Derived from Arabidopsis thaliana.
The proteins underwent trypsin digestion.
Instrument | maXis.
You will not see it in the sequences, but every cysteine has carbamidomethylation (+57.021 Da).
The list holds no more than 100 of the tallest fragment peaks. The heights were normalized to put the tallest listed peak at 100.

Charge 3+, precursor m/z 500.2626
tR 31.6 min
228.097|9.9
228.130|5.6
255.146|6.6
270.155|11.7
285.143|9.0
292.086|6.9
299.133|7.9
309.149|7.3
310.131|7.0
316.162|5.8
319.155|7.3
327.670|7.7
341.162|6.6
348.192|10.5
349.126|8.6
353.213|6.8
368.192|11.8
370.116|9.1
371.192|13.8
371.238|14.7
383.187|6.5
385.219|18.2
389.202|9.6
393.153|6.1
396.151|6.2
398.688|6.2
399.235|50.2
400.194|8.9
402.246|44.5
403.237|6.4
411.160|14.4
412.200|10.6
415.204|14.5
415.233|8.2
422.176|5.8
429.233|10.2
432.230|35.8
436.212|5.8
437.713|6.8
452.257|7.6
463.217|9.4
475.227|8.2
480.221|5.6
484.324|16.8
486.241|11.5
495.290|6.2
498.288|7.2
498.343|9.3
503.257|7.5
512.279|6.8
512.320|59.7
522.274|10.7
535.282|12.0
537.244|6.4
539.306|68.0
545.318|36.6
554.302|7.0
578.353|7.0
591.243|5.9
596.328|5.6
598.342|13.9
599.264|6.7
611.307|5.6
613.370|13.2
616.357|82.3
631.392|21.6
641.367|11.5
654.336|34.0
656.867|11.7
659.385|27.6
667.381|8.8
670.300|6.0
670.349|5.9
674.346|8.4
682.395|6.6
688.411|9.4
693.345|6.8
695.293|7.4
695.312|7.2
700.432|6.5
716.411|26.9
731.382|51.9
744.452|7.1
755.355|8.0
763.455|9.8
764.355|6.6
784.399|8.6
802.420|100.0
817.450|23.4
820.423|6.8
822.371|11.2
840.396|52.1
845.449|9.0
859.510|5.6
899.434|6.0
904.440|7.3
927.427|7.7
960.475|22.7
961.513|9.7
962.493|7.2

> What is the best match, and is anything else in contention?
RLELFGEDHNIR (confidence 99%)

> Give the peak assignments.
402.246: y3 | 539.306: y4 | 270.155: y4++ | 654.336: y5 | 327.670: y5++ | 840.396: y7 | 399.235: b3 | 512.320: b4 | 659.385: b5 | 716.411: b6 | 845.449: b7 | 960.475: b8 | 385.219: y3-NH3 | 522.274: y4-NH3 | 319.155: y5-NH3++ | 383.187: y6-H2O++ | 495.290: b4-NH3 | 371.238: a3 | 484.324: a4 | 631.392: a5 | 688.411: a6 | 480.221: internal DHNI

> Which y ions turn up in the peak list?
y3, y4, y5 and y7.